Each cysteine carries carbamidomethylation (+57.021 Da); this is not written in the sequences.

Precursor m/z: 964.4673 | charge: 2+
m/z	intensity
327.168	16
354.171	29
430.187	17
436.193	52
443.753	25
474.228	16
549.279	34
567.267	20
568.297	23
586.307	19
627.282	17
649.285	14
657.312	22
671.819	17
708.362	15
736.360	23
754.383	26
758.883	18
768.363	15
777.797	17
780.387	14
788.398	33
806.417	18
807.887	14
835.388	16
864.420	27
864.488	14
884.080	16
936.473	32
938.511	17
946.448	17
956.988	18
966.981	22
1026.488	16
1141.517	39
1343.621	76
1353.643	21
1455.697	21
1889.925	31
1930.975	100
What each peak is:
- 436.193: y3
- 549.279: y4
- 1026.488: y7
- 671.819: y10(2+)
- 1455.697: y11
- 586.307: b5
- 788.398: b7
- 354.171: b3-H2O
- 568.297: b5-H2O
Leading candidate: ELETLTTNYQWLCTR [90%]
Molecular formula: C84H130N22O28S
Precursor error: +2.8 ppm
Matched intensity: 24%
Cleavages seen: 6 of 14
Protein match: Dystrophin (Dmd, P11531)
Protein positions: 1241-1255
Precursor neutral mass: 1926.920 Da
Stretches of unproven order: E1-T4, Y9-W11, C13-R15

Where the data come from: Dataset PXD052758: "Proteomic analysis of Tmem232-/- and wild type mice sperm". Sample: Mus musculus. The sample: material: sperm from caudal epididymis; time: 8 weeks old; multiplexed genotypes: Tmem232 knockout and wild type. Digested with trypsin. MS instrument: timsTOF Pro. Where isotope peaks gave a fragment's charge, it was converted to its singly charged m/z.